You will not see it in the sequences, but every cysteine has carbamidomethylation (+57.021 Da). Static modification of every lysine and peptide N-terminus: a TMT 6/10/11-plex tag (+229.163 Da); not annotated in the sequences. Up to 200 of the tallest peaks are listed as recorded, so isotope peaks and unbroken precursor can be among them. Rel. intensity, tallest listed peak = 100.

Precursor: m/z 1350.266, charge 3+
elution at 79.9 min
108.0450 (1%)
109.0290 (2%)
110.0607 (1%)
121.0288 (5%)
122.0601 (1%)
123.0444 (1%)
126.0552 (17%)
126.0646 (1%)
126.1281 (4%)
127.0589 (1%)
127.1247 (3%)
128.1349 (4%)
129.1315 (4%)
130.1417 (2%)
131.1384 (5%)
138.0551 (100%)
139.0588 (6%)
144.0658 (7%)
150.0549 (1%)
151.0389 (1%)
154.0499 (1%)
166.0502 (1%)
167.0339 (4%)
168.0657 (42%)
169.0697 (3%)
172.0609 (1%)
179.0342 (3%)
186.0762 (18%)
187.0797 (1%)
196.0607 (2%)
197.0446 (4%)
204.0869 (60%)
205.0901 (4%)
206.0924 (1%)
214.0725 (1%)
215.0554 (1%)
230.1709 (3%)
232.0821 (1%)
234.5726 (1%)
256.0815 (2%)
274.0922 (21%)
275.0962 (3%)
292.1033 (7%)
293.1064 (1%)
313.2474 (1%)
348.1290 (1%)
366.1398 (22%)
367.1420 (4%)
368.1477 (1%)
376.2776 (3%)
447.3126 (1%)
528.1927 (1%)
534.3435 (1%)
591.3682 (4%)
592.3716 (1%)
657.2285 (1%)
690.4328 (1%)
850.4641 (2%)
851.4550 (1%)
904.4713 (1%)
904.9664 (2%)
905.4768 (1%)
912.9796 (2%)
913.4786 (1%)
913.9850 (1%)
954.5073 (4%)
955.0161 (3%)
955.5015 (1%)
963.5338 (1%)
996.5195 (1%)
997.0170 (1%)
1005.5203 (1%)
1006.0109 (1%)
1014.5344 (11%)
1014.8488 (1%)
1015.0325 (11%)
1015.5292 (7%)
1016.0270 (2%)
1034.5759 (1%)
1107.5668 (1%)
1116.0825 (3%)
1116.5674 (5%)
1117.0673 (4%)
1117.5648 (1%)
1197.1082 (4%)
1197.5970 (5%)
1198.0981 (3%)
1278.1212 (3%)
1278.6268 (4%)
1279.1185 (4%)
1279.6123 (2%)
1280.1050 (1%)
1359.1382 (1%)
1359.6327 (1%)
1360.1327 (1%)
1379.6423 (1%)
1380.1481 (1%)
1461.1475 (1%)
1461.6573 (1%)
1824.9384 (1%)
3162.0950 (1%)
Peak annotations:
- 376.2776: y1
- 591.3682: y4
- 690.4328: y5
- 850.4641: y6
- 138.0551: HexNAc fragment
- 144.0658: HexNAc fragment
- 168.0657: HexNAc-2H2O
- 186.0762: HexNAc-H2O
- 204.0869: HexNAc
- 366.1398: HexHexNAc
- 912.9796: Y0 2+
- 1014.5344: Y1 2+
- 1116.0825: Y2 2+
- 1197.1082: Y3 2+
- 1278.1212: Y4 2+
- 230.1709: tag ion
- 126.1281: tag reporter
- 127.1247: tag reporter
- 128.1349: tag reporter
- 129.1315: tag reporter
- 130.1417: tag reporter
- 131.1384: tag reporter
- 139.0588: HexNAc fragment isotope
- 169.0697: HexNAc-2H2O isotope
- 187.0797: HexNAc-H2O isotope
- 205.0901: HexNAc isotope
- 206.0924: HexNAc 2nd isotope
- 367.1420: HexHexNAc isotope
- 368.1477: HexHexNAc 2nd isotope
- 592.3716: y4 isotope
- 913.4786: Y0 2+ isotope
- 913.9850: Y0 2+ 2nd isotope
- 1015.0325: Y1 2+ isotope
- 1015.5292: Y1 2+ 2nd isotope
- 1016.0270: Y1 2+ 3rd isotope
- 1278.6268: Y4 2+ isotope
- 1279.1185: Y4 2+ 2nd isotope
- 1279.6123: Y4 2+ 3rd isotope
ID: NSSLCALCVGSAK plus an N-glycan near 2223 Da; its composition is open, taking the precursor as the M+1 isotope peak
Certainty: very likely
Lower-ranked matches: nothing close
Neutral mass: 4047.776 Da

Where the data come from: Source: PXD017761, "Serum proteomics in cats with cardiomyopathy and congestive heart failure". Sample from Felis catus. Experimental condition: material: serum. The sample was digested using trypsin. The data come from Q Exactive.